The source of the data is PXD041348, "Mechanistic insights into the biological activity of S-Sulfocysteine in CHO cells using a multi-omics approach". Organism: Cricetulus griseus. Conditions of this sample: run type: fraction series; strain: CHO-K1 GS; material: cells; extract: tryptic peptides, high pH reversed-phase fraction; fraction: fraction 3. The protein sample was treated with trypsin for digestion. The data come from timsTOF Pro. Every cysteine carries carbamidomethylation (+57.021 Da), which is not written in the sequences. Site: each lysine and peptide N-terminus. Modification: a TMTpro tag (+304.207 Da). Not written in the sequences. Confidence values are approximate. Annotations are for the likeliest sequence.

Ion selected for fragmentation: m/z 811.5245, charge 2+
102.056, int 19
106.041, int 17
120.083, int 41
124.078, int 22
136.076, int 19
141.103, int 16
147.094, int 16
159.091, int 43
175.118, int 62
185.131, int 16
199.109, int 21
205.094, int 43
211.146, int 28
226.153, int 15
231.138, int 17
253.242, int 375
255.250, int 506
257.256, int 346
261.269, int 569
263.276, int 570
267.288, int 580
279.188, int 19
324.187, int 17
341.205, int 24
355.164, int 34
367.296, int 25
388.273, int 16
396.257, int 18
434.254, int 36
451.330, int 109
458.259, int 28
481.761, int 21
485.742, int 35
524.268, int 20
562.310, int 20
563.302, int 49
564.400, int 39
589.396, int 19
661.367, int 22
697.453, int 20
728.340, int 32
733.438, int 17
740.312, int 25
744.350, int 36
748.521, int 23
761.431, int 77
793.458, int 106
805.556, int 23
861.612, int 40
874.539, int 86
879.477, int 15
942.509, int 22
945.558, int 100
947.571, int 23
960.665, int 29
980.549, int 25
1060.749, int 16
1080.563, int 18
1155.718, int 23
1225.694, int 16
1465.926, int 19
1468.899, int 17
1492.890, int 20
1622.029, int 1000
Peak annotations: 434.25 = b(1), 563.30 = b(2), 564.40 = y(2), 733.44 = a(4), 748.52 = y(4), 761.43 = b(4), 861.61 = y(5), 945.56 = b(6), 960.67 = y(6), 1622.03 = prec
First choice: EEVVLALLK (favoured)